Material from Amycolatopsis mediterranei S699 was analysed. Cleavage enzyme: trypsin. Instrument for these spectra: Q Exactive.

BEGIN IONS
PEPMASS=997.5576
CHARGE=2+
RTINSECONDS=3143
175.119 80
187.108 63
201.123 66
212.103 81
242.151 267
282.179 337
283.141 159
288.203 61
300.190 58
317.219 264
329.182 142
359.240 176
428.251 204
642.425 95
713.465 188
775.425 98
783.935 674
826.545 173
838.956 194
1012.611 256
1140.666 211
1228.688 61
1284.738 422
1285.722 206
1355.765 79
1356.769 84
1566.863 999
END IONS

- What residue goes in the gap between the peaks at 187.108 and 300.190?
  The spacing comes out at 113.082. That corresponds to leucine or isoleucine (L/I), residue mass 113.084.

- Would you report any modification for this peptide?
  The answer is no.

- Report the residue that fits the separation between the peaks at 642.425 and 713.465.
  That is a gap of 71.040, so it matches alanine (A) (residue mass 71.037).

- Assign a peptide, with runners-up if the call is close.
  #1 VSLQPNAGSQGELAGLLAIR (prob. 0.99)

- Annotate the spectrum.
  175.119 y1 | 187.108 b2 | 201.123 int. SL | 212.103 int. PN | 242.151 int. LQ | 282.179 b3-H2O | 283.141 int. PNA | 288.203 y2 | 300.190 b3 | 329.182 int. SLQ | 359.240 y3 | 428.251 b4 | 642.425 y6 | 713.465 y7 | 775.425 y16-NH3(2+) | 783.935 y16(2+) | 826.545 y8 | 838.956 y17-H2O(2+) | 1012.611 y10 | 1140.666 y11 | 1284.738 y13 | 1355.765 y14 | 1356.769 y14 M+1 | 1566.863 y16

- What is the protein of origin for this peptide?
  Glycine dehydrogenase (decarboxylating) (gcvP, A0A9R0NTK0), residues 534 to 553.

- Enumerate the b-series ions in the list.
  b2, b3 and b4.

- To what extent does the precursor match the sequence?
  By calculation the m/z is 997.5551, which means an error of +2.5 ppm.